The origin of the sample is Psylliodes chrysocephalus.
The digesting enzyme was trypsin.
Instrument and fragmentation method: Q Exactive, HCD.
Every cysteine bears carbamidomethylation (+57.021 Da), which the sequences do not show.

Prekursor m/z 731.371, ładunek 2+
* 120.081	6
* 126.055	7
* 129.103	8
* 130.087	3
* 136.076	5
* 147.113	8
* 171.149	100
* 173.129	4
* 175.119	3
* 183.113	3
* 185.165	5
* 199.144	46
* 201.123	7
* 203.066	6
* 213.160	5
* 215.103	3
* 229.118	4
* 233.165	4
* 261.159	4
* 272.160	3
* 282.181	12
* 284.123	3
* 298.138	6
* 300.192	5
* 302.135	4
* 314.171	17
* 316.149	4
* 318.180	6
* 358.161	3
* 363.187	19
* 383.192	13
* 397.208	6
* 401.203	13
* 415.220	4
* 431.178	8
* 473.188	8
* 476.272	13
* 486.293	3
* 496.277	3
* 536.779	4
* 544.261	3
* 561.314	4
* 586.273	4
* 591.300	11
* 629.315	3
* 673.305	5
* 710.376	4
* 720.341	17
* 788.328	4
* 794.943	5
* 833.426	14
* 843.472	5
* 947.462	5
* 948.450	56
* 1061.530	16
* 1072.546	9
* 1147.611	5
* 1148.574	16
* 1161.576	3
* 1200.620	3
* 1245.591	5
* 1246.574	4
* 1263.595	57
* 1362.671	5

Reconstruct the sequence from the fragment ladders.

The neutral mass of the precursor (m/z 731.371, 2+) is 1460.727 Da.

We read the y series from the C-terminus, starting from water plus a proton (19.018):
y1 147.113: +128.095 = K
y3 363.187: +216.074 = a gap consistent with D + T, or E + S
y4 476.272: +113.085 = L/I
y5 591.300: +115.028 = D
y6 720.341: +129.041 = E
y7 833.426: +113.085 = L/I
y8 948.450: +115.024 = D
y9 1061.530: +113.080 = L/I
y10 1148.574: +87.044 = S
y11 1263.595: +115.021 = D
y12 1362.671: +99.076 = V
Between the last y ion and the whole peptide (MH+): 99.06 = V

Start at 1.007 (a proton) and follow the b series from the N-terminus:
b2 199.144: +198.137 = maybe V + V
b3 314.171: +115.027 = D
b4 401.203: +87.032 = S
b6 629.315: +228.112 = a gap consistent with D + L/I, or E + V, or M + P

What the steps support is VVDSLDLEDL{216.074}K; they leave the rest open. L is written for L/I.

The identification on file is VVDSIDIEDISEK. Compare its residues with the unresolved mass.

The gap of 216.074 is SE, calculated 216.075.
Peptide mass: 1460.725 Da (calculated).

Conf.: secure
Peak labels: y1-18 = 129.103, y1-17 = 130.087, y1 = 147.113, a2 = 171.149, internal SI-28 = 173.129, internal SI-18 = 183.113, b2 = 199.144, internal SI = 201.123, internal DS = 203.066, internal VD = 215.103, internal ID = 229.118, internal VDS-18 = 284.123, internal DSI-18 = 298.138, internal VDS = 302.135, b3 = 314.171, internal DSI = 316.149, internal DIE = 358.161, y3 = 363.187, b4-18 = 383.192, b4 = 401.203, internal VDSI = 415.220, internal DSID = 431.178, internal DIED = 473.188, y4 = 476.272, b5-18 = 496.277, y5 = 591.300, b6 = 629.315, y6 = 720.341, y7 = 833.426, y8 = 948.450, y9 = 1061.530, y10 = 1148.574, y11-18 = 1245.591, y11-17 = 1246.574, y11 = 1263.595, y12 = 1362.671